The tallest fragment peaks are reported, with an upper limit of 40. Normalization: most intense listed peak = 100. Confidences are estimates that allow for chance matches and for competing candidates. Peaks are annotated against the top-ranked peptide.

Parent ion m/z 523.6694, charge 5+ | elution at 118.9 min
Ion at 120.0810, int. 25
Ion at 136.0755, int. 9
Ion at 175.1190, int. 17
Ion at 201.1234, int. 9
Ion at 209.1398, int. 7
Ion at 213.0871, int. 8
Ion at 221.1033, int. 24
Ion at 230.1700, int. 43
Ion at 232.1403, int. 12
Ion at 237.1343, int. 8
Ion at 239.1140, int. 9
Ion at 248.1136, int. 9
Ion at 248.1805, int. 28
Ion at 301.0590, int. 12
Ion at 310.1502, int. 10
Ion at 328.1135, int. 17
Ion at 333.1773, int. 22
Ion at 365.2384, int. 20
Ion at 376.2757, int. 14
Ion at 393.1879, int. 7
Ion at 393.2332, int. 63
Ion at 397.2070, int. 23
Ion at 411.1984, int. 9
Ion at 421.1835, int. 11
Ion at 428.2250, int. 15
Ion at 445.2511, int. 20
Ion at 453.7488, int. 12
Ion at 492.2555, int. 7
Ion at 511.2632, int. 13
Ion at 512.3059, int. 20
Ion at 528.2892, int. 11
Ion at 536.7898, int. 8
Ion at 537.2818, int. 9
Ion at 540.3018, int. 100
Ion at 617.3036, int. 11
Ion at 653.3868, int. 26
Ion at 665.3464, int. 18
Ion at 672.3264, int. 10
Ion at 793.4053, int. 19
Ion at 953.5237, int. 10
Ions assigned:
175.1190 → y1 +R
232.1403 → y2 +G
445.2511 → y4 +NV
393.1879 → y18^5
393.2332 → b1 +[+229.1629]-Y
540.3018 → b2 +F
653.3868 → b3 +L
953.5237 → b6 +QAT
428.2250 → y4-17
528.2892 → y5-64
665.3464 → y6-64
793.4053 → y8-64
536.7898 → b7-18^2
537.2818 → b7-17^2
365.2384 → a1
512.3059 → a2
209.1398 → internal HV-28
213.0871 → internal PD
221.1033 → internal TH-18
237.1343 → internal HV
239.1140 → internal TH
310.1502 → internal ATH
328.1135 → internal PDD
120.0810 → imm. F
136.0755 → imm. Y
230.1700 → intact tag
Peptide call: [+229.1629]-YFLQATHVQPDDIGAHM[+15.9949]NVGR - good, 90%
Modified residues: a TMT 6/10/11-plex tag on the N-terminus and oxidation on M17; Chemical formula: C112[13C]4H177N32[15N]O34S; Matched intensity: 74%; Cleavages seen: 7 of 20; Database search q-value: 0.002; Protein match: Protein O-mannosyl-transferase TMTC3 (TMTC3, Q6ZXV5); Species: Homo sapiens; Measured neutral mass: 2613.311 Da; Order not shown by the fragments: Q4-T6, H7-M17, N18-V19

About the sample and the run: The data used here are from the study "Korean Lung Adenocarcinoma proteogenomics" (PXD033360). Source organism: Homo sapiens. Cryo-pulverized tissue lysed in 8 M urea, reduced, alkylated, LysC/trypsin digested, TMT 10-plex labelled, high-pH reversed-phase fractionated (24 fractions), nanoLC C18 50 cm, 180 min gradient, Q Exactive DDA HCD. The peptides come from proteins digested with trypsin. Fragment spectra were generated by HCD and measured on Q Exactive.